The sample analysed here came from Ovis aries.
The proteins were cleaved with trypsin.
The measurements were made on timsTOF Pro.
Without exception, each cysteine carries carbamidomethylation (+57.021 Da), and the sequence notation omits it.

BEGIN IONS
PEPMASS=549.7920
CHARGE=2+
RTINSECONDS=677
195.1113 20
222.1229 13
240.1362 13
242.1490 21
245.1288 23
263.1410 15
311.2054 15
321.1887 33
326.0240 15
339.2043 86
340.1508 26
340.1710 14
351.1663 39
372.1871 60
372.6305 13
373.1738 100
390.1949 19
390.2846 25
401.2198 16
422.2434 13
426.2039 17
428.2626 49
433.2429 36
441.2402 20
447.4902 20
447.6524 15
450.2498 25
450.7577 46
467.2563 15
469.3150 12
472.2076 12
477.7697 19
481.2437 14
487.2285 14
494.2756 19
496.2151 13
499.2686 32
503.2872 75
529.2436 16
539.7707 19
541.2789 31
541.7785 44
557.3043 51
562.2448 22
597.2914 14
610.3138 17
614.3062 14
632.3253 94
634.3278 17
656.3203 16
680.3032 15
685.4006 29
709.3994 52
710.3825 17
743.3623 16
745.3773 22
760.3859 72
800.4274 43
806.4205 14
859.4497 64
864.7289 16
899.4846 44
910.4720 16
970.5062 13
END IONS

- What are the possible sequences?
  - [Gln->pyro-Glu]-QKVQELQDK, probability 99%

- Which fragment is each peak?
  390.1949 y3
503.2872 y4
632.3253 y5
760.3859 y6
859.4497 y7
494.2756 y8++
240.1362 b2
339.2043 b3
467.2563 b4
709.3994 b6
372.1871 y3-H2O
373.1738 y3-NH3
614.3062 y5-H2O
743.3623 y6-NH3
970.5062 y8-NH3
222.1229 b2-H2O
321.1887 b3-H2O
311.2054 a3
541.2789 precursor-NH3++
242.1490 int. LQ

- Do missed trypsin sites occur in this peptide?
  The number of missed sites is 1: after K2.

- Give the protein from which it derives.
  Apolipoprotein A-I (APOA1, P15497, Bos taurus), residues 155 to 163; number of other genes with the same peptide: 1.